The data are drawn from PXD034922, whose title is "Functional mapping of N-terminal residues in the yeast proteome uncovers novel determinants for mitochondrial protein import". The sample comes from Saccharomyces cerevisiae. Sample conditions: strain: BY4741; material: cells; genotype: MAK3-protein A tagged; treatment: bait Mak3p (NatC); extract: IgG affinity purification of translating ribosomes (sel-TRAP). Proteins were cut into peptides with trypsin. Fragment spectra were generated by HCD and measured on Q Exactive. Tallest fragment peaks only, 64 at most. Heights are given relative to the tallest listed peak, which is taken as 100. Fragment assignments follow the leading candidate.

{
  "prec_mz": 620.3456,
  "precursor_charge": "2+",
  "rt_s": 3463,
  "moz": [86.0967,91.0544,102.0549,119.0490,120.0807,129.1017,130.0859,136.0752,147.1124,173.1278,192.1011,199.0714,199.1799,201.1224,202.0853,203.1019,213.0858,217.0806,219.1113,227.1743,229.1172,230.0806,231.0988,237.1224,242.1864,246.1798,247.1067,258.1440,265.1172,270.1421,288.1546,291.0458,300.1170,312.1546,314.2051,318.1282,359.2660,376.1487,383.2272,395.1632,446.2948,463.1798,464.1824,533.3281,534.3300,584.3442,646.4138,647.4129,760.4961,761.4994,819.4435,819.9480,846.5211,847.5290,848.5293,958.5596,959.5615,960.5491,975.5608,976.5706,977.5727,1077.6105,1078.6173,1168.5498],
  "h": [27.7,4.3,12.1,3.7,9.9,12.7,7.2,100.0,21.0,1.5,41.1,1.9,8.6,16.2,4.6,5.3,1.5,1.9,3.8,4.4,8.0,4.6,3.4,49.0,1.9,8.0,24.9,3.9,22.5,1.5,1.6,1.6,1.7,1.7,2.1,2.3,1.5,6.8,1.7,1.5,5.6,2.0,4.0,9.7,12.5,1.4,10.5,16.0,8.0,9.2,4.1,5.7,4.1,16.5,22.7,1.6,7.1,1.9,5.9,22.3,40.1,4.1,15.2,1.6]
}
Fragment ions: {"immonium L/I": 86.0967, "immonium E": 102.0549, "y1-18": 129.1017, "y1-17": 130.0859, "immonium Y": 136.0752, "y1": 147.1124, "int(SL-28)": 173.1278, "int(ES-18)": 199.0714, "int(LL-28)": 199.1799, "int(SL)": 201.1224, "int(TE-28)": 203.1019, "int(TE-18)": 213.0858, "int(ES)": 217.0806, "int(LL)": 227.1743, "int(TE)": 231.0988, "a2": 237.1224, "y2": 246.1798, "b2-18": 247.1067, "b2": 265.1172, "int(LSS-18)": 270.1421, "int(LSS)": 288.1546, "int(TES-18)": 300.1170, "int(SLL)": 314.2051, "int(TES)": 318.1282, "y3": 359.2660, "b3-18": 376.1487, "y4": 446.2948, "b4-18": 463.1798, "y5": 533.3281, "y6": 646.4138, "y8": 846.5211, "y9": 975.5608}
Peptide call: YTESLLSSLVK
Reliability: almost certain, 99%
Mods: none
Calculated monoisotopic mass: 1238.6758 Da
Error: +0.7 ppm
Backbone bonds with an ion: 8 of 10
Protein: N-alpha-acetyltransferase 35, NatC auxiliary subunit (MAK10, Q02197)
Species: Saccharomyces cerevisiae
Neutral mass: 1238.677 Da
Order not shown by the fragments: Y1-T2, S4-L5